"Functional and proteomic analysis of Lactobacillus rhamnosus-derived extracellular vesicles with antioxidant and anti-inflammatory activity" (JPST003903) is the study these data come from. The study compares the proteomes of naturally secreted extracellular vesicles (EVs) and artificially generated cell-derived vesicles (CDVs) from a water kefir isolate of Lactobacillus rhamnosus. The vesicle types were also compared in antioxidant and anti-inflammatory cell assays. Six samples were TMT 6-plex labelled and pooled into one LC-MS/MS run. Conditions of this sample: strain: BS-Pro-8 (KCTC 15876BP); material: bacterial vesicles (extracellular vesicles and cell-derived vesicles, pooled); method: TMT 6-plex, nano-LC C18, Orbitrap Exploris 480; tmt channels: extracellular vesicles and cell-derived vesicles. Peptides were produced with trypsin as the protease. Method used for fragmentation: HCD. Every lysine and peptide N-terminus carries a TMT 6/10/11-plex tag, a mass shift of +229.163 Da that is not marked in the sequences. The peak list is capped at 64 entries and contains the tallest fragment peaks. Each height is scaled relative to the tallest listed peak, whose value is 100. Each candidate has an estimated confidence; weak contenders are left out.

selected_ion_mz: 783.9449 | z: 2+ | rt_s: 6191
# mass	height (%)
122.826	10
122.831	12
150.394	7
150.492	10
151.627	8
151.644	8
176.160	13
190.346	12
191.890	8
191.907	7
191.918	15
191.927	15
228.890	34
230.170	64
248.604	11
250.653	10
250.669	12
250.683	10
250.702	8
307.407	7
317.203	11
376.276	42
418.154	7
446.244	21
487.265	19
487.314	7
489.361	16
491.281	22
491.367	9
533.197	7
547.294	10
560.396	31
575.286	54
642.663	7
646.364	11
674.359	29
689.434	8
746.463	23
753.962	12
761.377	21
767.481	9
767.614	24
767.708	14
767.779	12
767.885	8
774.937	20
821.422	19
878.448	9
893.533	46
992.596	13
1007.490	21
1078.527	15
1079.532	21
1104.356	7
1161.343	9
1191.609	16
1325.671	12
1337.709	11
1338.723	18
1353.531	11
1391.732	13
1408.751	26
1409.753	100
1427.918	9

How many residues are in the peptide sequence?
It has 10 residues.

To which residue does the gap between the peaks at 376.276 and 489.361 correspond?
With a residue mass of 113.084, leucine or isoleucine (L/I) matches the gap of 113.085.

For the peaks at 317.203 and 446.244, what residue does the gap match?
The spacing of 129.041 matches glutamate (E), whose residue mass is 129.043.

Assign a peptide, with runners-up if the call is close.
SEEVFGEALK (secure, 99%)

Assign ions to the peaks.
230.170 whole tag, 317.203 b1, 376.276 y1, 446.244 b2, 489.361 y2, 547.294 a3, 560.396 y3, 575.286 b3, 646.364 a4, 674.359 b4, 689.434 y4, 746.463 y5, 774.937 parent-H2O(2+), 821.422 b5, 878.448 b6, 893.533 y6, 992.596 y7, 1007.490 b7, 1078.527 b8, 1191.609 b9

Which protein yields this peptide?
Aldo/keto reductase (HWN39_08415, A0A179YFC4), residues 57 to 66 (shared; other genes: 3).